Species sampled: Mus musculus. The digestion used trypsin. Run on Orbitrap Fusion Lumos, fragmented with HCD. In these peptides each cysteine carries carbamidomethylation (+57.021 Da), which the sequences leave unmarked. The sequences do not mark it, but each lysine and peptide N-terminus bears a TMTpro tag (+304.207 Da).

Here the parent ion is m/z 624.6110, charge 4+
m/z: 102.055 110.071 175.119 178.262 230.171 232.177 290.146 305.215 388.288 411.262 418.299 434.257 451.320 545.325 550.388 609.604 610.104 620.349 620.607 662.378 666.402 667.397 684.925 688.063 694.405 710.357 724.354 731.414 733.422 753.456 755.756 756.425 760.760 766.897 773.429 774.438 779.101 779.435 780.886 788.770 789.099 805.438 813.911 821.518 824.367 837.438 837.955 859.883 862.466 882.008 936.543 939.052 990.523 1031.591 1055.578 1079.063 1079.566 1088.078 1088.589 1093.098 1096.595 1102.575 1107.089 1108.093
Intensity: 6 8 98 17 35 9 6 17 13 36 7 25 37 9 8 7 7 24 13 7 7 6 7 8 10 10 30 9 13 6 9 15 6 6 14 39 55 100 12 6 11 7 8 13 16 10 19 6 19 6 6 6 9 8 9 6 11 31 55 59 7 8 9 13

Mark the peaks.
102.06 [imm E] | 110.07 [imm H] | 175.12 [y1] | 290.15 [y2] | 305.22 [intact tag] | 411.26 [y4(2+)] | 434.26 [b1] | 545.33 [y8(3+)] | 620.35 [p-NH3(4+)] | 684.93 [y6(2+)] | 688.06 [y11(3+)] | 733.42 [b3] | 753.46 [y7(2+)] | 774.44 [b11(3+)] | 821.52 [y4] | 837.96 [b8(2+)] | 862.47 [b4] | 882.01 [y9(2+)] | 936.54 [y5] | 990.52 [b5] | 1031.59 [y11(2+)]

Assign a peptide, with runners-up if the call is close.
EWLEQHKDKVDR (prob. 99%)

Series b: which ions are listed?
b1, b3, b4, b5, b8 and b11.

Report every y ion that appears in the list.
y1, y2, y4, y5, y6, y7, y8, y9 and y11.

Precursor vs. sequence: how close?
The theoretical value, m/z 624.6101, yields a relative error of +1.4 ppm.

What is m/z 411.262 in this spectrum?
What appears at m/z 411.262 is y4(2+), namely the last 4 residues (KVDR), charge 2+.